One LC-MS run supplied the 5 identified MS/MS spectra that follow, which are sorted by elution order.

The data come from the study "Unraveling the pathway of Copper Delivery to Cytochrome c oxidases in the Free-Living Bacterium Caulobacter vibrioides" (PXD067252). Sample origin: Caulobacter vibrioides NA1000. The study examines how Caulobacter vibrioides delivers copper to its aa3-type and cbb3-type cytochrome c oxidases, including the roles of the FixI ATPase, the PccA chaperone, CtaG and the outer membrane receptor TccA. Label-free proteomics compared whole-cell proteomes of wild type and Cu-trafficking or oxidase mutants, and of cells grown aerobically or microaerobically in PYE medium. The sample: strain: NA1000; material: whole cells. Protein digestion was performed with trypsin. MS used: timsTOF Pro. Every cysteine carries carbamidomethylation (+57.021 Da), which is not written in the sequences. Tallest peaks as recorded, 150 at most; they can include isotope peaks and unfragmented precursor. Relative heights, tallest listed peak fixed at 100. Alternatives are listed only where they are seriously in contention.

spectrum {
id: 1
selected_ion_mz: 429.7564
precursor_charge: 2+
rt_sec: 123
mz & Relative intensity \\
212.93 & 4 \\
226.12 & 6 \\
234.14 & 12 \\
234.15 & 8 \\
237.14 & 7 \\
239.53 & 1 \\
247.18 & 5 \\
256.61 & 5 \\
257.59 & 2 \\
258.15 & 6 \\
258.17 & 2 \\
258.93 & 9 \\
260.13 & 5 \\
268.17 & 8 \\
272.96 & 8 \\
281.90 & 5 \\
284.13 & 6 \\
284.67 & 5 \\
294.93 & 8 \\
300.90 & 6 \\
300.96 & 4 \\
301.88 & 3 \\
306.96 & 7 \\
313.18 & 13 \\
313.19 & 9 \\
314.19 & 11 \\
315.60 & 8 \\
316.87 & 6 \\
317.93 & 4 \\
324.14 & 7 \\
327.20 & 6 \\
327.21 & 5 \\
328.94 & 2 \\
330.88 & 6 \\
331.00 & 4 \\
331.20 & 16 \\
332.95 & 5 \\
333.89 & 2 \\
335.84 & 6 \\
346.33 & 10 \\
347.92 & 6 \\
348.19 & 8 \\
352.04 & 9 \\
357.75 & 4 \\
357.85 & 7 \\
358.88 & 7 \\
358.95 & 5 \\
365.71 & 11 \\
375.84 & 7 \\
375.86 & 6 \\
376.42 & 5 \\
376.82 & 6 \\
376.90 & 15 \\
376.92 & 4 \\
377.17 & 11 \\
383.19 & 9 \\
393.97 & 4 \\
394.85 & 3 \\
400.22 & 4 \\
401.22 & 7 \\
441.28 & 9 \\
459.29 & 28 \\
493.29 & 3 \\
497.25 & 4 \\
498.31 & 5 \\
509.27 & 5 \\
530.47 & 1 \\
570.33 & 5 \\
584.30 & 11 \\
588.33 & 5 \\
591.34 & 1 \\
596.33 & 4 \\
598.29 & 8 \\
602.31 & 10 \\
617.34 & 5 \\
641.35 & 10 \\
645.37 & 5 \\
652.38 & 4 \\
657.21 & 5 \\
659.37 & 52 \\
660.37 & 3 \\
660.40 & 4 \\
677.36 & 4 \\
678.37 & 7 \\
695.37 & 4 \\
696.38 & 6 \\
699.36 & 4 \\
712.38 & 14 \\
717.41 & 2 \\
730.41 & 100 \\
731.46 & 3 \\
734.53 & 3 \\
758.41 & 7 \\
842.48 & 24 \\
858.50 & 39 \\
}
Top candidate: KAAEKPSK (confidence 99%)
Elemental formula: C37H67N11O12
Calculated mass: 857.4971 Da
Backbone bonds with an ion: 6 of 7
Protein's organism: Caulobacter vibrioides
Peak labels: 234.15 = y2; 313.19 = b6++; 331.20 = y3; 348.19 = b7-NH3++; 365.71 = y7++; 383.19 = b4-NH3; 400.22 = b4; 441.28 = y4-H2O; 459.29 = y4; 570.33 = y5-H2O; 588.33 = y5; 641.35 = y6-H2O; 659.37 = y6; 660.37 = y6 isotope; 695.37 = b7-NH3; 730.41 = y7; 858.50 = precursor

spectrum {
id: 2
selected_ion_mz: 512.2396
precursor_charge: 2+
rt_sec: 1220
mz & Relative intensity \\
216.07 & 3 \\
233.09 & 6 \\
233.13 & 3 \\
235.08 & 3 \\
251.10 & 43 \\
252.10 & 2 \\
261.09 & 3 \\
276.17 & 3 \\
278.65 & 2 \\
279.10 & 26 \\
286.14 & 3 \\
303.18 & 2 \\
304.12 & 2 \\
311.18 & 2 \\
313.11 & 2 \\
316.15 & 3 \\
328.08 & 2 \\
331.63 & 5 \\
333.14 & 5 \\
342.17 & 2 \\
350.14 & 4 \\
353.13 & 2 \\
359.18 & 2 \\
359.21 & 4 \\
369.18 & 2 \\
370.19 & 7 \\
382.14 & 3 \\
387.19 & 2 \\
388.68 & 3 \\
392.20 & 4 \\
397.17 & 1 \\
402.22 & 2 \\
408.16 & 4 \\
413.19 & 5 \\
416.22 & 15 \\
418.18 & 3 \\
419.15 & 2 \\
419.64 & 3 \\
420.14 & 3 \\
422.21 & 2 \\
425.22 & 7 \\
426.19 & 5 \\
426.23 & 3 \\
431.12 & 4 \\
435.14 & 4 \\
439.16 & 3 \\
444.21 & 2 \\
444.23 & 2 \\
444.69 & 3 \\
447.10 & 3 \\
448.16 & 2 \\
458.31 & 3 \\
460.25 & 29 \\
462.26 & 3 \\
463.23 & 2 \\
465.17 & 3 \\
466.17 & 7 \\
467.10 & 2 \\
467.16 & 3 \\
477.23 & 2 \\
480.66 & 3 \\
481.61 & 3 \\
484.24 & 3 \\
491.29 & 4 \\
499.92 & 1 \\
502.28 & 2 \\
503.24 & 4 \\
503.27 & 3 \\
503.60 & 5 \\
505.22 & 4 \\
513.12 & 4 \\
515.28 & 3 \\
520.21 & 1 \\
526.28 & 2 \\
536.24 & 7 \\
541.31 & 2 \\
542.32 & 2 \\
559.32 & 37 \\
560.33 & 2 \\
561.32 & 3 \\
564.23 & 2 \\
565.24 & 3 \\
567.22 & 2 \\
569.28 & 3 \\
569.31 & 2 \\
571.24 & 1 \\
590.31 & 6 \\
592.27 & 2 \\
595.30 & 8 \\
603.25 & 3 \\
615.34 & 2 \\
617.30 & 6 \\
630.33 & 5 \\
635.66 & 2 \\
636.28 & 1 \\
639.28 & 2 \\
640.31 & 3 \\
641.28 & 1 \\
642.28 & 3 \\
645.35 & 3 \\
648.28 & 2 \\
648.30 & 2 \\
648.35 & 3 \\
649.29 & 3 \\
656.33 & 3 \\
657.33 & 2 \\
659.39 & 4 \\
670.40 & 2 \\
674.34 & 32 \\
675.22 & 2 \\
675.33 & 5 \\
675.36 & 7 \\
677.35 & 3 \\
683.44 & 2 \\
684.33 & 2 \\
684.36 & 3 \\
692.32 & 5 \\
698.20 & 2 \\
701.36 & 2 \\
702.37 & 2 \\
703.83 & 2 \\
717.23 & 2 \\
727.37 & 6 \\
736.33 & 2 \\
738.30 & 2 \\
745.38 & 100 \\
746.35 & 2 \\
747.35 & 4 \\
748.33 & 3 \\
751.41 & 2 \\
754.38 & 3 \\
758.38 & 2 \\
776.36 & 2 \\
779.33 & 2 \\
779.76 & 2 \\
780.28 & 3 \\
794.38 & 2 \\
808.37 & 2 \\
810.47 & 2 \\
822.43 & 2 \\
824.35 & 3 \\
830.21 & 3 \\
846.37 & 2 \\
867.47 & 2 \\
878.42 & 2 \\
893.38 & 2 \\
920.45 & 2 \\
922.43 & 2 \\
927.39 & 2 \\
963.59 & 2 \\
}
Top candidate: DYADVTPSR (confidence 99%)
Elemental formula: C43H66N12O17
Calculated mass: 1022.4669 Da
Backbone bonds with an ion: 5 of 8
Protein's organism: Caulobacter vibrioides
Peak labels: 251.10 = a2; 261.09 = b2-H2O; 279.10 = b2; 286.14 = internal ADV; 316.15 = internal DVT; 342.17 = y3-NH3; 350.14 = b3; 359.21 = y3; 387.19 = internal ADVT; 460.25 = y4; 503.24 = precursor-H2O++; 541.31 = y5-H2O; 559.32 = y5; 564.23 = b5; 656.33 = y6-H2O; 657.33 = y6-NH3; 674.34 = y6; 727.37 = y7-H2O; 745.38 = y7

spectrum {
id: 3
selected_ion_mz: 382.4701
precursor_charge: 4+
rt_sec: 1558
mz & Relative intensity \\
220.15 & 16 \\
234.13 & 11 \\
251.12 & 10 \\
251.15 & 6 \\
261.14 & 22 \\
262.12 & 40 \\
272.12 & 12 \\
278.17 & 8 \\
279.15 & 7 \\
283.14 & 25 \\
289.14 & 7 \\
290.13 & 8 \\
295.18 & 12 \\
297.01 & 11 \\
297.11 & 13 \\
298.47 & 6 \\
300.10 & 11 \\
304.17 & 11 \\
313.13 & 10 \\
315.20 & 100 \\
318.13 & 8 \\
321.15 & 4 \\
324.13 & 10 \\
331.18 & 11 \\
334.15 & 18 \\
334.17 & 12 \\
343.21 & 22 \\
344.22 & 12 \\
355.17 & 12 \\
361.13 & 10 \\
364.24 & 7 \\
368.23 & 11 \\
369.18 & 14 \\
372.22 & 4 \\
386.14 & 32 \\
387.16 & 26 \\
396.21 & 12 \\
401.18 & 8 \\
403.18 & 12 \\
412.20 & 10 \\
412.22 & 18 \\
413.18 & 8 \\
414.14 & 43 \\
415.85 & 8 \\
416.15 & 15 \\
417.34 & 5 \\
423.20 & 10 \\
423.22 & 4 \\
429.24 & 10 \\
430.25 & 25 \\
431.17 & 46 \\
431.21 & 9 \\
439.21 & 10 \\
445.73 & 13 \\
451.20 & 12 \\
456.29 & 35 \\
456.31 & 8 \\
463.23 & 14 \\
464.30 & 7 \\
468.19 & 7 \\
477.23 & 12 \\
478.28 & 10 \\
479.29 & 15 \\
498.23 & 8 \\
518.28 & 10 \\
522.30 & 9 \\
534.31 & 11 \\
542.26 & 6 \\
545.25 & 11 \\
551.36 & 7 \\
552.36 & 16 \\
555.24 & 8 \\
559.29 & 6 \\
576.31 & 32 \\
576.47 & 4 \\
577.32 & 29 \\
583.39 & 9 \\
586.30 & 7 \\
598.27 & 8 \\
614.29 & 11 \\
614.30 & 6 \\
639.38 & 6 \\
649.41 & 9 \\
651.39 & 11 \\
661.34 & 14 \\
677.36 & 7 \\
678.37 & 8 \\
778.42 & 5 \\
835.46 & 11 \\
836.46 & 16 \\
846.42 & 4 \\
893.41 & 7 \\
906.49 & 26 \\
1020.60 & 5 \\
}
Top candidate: VTGLHIAGQGHLPAR (confidence 90%)
Elemental formula: C67H111N23O18
Calculated mass: 1525.8477 Da
Backbone bonds with an ion: 5 of 14
Protein's organism: Caulobacter vibrioides
Peak labels: 279.15 = y8+++; 343.21 = y3; 430.25 = b9-H2O++; 456.29 = y4; 576.31 = y5-NH3; 778.42 = y7; 835.46 = y8; 906.49 = y9

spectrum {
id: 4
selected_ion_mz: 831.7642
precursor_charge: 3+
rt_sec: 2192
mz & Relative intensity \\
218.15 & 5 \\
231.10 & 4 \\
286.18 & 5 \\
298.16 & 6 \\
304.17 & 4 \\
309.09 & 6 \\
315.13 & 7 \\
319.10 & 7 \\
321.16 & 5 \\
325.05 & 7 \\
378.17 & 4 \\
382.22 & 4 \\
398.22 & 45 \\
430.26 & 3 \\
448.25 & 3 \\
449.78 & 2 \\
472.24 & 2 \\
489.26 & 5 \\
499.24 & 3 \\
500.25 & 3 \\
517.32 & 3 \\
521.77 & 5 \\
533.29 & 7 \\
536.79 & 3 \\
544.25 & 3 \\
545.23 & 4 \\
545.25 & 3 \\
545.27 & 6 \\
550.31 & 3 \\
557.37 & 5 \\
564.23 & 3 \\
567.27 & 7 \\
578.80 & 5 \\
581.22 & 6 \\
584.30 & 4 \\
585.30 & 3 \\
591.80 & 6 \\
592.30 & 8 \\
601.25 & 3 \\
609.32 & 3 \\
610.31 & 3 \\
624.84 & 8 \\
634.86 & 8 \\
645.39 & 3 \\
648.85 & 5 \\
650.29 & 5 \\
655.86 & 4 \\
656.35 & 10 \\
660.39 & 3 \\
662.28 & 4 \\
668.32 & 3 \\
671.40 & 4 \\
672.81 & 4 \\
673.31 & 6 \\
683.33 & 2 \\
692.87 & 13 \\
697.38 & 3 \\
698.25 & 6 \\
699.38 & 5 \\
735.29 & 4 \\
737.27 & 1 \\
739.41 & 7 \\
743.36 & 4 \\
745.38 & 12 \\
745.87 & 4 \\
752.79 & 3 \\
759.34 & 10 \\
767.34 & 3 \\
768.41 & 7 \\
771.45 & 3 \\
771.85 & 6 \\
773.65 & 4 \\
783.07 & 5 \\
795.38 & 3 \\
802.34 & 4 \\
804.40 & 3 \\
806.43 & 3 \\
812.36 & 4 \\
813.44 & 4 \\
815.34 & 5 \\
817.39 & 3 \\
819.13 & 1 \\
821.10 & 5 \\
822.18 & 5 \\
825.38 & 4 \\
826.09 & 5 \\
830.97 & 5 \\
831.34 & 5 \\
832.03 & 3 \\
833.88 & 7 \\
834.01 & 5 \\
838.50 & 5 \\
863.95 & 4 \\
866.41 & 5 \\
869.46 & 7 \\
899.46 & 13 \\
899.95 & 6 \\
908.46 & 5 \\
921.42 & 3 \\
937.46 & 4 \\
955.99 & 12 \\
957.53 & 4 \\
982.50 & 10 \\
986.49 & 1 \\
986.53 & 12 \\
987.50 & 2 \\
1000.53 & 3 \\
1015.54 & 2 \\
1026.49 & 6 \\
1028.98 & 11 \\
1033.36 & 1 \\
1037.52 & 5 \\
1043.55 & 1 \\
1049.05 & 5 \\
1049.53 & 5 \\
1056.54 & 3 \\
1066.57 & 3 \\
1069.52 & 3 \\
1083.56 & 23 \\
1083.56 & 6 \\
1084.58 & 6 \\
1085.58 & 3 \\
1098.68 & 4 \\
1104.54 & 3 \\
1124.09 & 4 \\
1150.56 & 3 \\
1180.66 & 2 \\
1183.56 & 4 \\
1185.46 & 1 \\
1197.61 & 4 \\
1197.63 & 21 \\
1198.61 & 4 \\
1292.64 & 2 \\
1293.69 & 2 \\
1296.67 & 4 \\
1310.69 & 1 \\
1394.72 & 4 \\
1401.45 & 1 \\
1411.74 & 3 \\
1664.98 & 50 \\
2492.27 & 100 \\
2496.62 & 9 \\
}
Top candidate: FLHWLATEGQINPPDEKEAVAK (confidence 90%)
Elemental formula: C114H173N29O34
Calculated mass: 2492.2700 Da
Backbone bonds with an ion: 11 of 21
Protein's organism: Caulobacter vibrioides
Peak labels: 218.15 = y2; 398.22 = b3; 533.29 = y10-H2O++; 584.30 = b4; 585.30 = b4 isotope; 592.30 = b10++; 645.39 = y6; 648.85 = b11++; 655.86 = y12++; 697.38 = b5; 745.38 = b13-H2O++; 745.87 = b13-NH3++; 768.41 = b6; 804.40 = y15-NH3++; 826.09 = precursor-NH3+++; 869.46 = b7; 986.53 = y9; 1037.52 = b9-H2O; 1083.56 = y10; 1197.61 = y11; 1198.61 = y11 isotope; 1293.69 = y12-NH3; 1296.67 = b11; 1310.69 = y12

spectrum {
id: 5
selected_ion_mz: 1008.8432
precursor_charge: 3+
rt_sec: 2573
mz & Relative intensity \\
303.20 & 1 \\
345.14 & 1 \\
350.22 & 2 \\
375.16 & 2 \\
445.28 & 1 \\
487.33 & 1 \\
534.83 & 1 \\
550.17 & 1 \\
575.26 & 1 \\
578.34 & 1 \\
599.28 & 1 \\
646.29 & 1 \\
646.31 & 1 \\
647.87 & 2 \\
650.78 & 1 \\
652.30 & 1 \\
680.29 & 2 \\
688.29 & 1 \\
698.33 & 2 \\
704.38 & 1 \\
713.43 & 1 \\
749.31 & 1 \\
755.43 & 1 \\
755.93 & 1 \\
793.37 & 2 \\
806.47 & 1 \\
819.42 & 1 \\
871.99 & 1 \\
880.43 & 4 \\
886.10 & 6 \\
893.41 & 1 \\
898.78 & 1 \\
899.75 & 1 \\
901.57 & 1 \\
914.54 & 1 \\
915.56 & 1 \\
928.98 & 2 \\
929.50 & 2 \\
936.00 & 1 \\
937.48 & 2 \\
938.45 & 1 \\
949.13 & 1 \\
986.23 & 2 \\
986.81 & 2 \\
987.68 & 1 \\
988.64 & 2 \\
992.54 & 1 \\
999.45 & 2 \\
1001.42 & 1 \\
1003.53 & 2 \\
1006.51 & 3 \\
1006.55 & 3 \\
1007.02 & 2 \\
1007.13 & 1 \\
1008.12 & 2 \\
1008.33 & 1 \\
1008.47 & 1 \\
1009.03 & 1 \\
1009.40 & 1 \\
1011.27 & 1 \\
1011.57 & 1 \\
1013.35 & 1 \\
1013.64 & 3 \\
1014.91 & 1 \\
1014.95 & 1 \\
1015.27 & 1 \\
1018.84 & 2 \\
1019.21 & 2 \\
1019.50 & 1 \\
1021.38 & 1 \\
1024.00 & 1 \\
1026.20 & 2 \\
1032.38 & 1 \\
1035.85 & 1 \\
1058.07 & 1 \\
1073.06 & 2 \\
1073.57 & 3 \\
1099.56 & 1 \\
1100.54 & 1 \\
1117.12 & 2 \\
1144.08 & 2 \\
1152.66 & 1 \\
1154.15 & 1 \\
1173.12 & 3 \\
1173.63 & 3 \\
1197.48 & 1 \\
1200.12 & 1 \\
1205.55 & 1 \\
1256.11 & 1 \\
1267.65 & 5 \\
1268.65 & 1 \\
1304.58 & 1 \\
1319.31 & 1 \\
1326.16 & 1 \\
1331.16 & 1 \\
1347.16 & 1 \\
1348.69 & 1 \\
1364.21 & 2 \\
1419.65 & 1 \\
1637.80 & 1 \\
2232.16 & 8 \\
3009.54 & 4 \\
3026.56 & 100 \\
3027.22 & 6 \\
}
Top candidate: FALCGMISQYNETSKPEGPSNIILAVGK (confidence 90%)
Elemental formula: C133H214N34O42S2
Calculated mass: 3023.5096 Da
Backbone bonds with an ion: 10 of 27
Protein's organism: Caulobacter vibrioides
Peak labels: 303.20 = y3; 487.33 = y5; 534.83 = y11++; 647.87 = y13++; 680.29 = b6; 755.43 = y15++; 755.93 = y15++ isotope; 793.37 = b7; 1073.06 = y20++; 1073.57 = y20++ isotope; 1173.12 = y22++; 1326.16 = b24++; 1347.16 = y25++; 2232.16 = y21